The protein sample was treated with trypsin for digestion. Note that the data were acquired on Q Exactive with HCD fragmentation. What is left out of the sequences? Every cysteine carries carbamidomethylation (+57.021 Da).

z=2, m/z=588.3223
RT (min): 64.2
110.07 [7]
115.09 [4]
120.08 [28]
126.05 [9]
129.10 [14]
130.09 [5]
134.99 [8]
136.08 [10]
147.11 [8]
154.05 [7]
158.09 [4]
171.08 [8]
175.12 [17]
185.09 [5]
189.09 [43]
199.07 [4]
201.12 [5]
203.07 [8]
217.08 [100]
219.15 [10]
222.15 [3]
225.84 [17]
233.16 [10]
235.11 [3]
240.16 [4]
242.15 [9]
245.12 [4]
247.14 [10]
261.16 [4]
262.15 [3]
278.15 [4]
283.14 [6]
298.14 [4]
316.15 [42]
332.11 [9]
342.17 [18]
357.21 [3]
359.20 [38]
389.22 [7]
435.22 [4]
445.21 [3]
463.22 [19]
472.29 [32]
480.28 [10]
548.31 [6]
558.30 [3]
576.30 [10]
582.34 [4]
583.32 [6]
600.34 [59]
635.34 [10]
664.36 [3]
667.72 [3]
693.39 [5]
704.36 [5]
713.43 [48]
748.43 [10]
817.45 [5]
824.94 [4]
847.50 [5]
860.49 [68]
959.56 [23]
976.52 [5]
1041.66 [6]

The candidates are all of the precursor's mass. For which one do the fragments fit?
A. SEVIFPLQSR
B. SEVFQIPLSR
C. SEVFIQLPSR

C
The matched b and y ions number 9 for A, 12 for B and 16 for C.

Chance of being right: 0.99
Fragment ions:
immonium F 120.08
y1-NH3+ 158.09
y1+ 175.12
internal PS 185.09
a2+ 189.09
b2-H2O+ 199.07
b2+ 217.08
internal VF-CO 219.15
internal FI-CO 233.16
internal IQ 242.15
y2-NH3+ 245.12
internal VF 247.14
internal FI 261.16
y2+ 262.15
b3-H2O+ 298.14
b3+ 316.15
y3-NH3+ 342.17
y6++ 357.21
y3+ 359.20
internal FIQ 389.22
a4+ 435.22
b4-H2O+ 445.21
b4+ 463.22
y4+ 472.29
y8++ 480.28
a5+ 548.31
b5+ 576.30
y5-H2O+ 582.34
y5-NH3+ 583.32
y5+ 600.34
b6+ 704.36
y6+ 713.43
b7+ 817.45
y7+ 860.49
y8+ 959.56